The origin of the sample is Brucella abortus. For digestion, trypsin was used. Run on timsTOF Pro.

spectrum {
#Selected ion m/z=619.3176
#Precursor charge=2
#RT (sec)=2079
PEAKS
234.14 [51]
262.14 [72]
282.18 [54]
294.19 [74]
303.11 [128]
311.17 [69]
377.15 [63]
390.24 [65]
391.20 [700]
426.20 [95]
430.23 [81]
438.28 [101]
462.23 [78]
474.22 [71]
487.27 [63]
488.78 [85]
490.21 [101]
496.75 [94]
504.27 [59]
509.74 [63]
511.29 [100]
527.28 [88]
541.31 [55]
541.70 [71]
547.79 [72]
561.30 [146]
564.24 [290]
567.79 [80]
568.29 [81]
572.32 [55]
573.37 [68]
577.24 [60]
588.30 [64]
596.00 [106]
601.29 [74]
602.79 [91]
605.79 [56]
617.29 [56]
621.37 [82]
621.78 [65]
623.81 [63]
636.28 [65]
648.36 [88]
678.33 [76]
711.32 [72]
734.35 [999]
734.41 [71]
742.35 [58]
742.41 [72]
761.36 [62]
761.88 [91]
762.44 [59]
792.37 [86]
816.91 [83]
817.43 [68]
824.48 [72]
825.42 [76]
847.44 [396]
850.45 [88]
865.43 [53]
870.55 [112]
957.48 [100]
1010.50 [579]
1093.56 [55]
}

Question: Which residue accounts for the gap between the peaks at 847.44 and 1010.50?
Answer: With a residue mass of 163.06, tyrosine (Y) matches the gap of 163.06.

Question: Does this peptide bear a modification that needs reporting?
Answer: Yes. Present: carbamidomethylation on C7.

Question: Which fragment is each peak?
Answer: [(262.14, "y2+ +DK"), (564.24, "y5+ +C(cam)AA"), (734.35, "y7+ +GI"), (847.44, "y8+ +L"), (1010.50, "y9+ +Y"), (391.20, "b3+ +NLY"), (561.30, "b5+ +LG"), (496.75, "y9-H2O++"), (303.11, "int. C(cam)AA"), (390.24, "int. LYL")]

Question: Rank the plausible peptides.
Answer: NLYLGIC(cam)AADK
Est. probability: 0.99

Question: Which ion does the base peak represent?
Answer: The ion observed at m/z 734.35 is y7+. It represents the last 7 residues (GICAADK), charge 1+.